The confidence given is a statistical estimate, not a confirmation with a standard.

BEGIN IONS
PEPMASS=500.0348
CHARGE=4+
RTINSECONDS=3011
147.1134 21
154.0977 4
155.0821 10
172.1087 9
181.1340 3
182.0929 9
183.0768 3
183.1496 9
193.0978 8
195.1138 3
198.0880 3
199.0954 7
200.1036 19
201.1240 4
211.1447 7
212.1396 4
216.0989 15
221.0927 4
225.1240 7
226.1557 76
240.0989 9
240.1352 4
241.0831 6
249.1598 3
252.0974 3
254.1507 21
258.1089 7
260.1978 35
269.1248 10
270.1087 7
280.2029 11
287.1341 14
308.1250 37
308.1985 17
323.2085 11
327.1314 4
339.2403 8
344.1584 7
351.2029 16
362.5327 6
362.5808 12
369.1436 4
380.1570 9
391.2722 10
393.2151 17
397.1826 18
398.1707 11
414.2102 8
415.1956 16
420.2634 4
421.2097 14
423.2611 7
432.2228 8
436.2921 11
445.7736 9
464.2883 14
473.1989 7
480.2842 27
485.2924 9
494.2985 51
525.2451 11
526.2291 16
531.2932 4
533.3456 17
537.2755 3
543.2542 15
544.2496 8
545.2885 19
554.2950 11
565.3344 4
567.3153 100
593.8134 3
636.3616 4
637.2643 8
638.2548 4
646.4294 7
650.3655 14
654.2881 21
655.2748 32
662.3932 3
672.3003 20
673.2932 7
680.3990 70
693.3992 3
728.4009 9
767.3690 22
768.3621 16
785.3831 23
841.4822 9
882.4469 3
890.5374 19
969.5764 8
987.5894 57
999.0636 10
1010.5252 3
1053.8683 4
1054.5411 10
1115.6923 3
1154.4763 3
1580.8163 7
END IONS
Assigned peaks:
mz,ion
147.1134,y1
172.1087,a2
182.0929,b2-H2O
183.0768,b2-NH3
183.1496,int. LP-CO
193.0978,int. GY-CO
195.1138,int. PP
198.0880,int. SQ-H2O
200.1036,b2
201.1240,int. LS
211.1447,int. LP
216.0989,int. SQ
221.0927,int. GY
226.1557,int. PK
240.0989,int. QE-H2O
258.1089,int. QE
260.1978,y2
269.1248,b3-H2O
270.1087,b3-NH3
287.1341,b3
308.1250,int. SGY
308.1985,int. PPI
323.2085,int. PKP
339.2403,int. LPK
344.1584,int. SQQ
397.1826,b4-H2O
398.1707,b4-NH3
415.1956,b4
420.2634,int. PKPP
421.2097,int. LSGY
423.2611,y3
436.2921,int. LPKP
445.7736,y8++
473.1989,int. SQQE
480.2842,y4
485.2924,y9-H2O++
494.2985,y9++
525.2451,b5-H2O
526.2291,b5-NH3
533.3456,int. PKPPI
543.2542,b5
545.2885,b10-H2O++
554.2950,b10++
565.3344,int. PPILSG
567.3153,y5
593.8134,b11-H2O++
646.4294,int. PKPPIL
650.3655,b12-H2O++
654.2881,b6-H2O
655.2748,b6-NH3
662.3932,y6-H2O
672.3003,b6
680.3990,y6
767.3690,b7-H2O
768.3621,b7-NH3
785.3831,b7
890.5374,y8
969.5764,y9-H2O
987.5894,y9
999.0636,prec++
1010.5252,b9
1115.6923,y10
Candidate: QASQQELPKPPILSGYLK, probability 0.99
Formula: C91H149N23O27
Calculated mass: 1996.0993 Da
Intensity explained: 79%
Bond coverage: 15 of 17
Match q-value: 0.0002
Residues whose order the peaks leave open: Q1-A2, P11-I12

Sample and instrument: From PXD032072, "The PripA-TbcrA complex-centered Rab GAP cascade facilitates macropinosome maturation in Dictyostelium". Biological source: Dictyostelium discoideum. The sample was digested using trypsin. Instrument: Q Exactive, HCD.